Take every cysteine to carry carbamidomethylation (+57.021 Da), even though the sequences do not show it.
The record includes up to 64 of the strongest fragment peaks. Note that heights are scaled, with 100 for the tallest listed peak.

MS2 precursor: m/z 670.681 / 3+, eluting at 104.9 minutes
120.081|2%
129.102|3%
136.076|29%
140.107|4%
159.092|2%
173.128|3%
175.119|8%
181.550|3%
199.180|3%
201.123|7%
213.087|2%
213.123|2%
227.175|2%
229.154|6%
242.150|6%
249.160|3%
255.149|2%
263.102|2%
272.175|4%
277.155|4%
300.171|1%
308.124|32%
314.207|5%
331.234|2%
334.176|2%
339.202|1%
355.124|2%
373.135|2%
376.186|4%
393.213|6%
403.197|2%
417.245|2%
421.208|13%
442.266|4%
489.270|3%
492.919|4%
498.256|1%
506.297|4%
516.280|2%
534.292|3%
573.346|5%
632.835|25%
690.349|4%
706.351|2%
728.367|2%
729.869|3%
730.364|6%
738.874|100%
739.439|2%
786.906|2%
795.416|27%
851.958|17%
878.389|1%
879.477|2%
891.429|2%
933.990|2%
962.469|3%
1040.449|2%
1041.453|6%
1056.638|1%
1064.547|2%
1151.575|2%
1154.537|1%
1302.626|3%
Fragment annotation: 175.119 -> y1 +R; 417.245 -> y3 +IE; 573.346 -> y4 +R; 632.835 -> y10^2; 690.349 -> y11^2 +D; 738.874 -> y12^2 +P; 795.416 -> y13^2 +L; 851.958 -> y14^2 +L; 308.124 -> b3 +SGY; 421.208 -> b4 +L; 534.292 -> b5 +L; 891.429 -> y7-NH3; 962.469 -> y8-NH3; 729.869 -> y12-H2O^2; 730.364 -> y12-NH3^2; 786.906 -> y13-NH3^2; 403.197 -> b4-H2O; 728.367 -> b7-H2O; 393.213 -> a4; 506.297 -> a5; 199.180 -> int. LL-CO; 213.087 -> int. PD; 227.175 -> int. LL; 249.160 -> int. YL-CO; 277.155 -> int. YL; 334.176 -> int. GYL; 498.256 -> int. PDTK[Propionyl]; 136.076 -> immonium Y
Ranked matches:
1. SGYLLPDTK[Propionyl]AYGDRIER (confidence 85%)
2. another sequence or form (confidence 15%)
Modifications: propionylation on K9 | Formula: C89H140N24O29 | Calculated mass: 2009.0218 Da | Explained intensity: 75% | Cleavages seen: 8 of 16 | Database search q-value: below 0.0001 | Source protein: Endoplasmin (HSP90B1, P14625) | Position in protein: 725-741 | Order not fixed by the main ion series: S1-Y3, T8-D13, I15-E16

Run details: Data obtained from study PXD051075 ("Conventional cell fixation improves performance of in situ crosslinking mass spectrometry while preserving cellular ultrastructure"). The study's record names Escherichia coli and Homo sapiens. Sample conditions: strain: A549; material: cells; treatment: 4% formaldehyde fixation; dose: 1 mM labeling reagent; time: 30 min labeling; medium: Ham's F-12K with 10% FBS. Peptides were produced with trypsin as the protease. Fragmentation: HCD; instrument: Orbitrap Eclipse.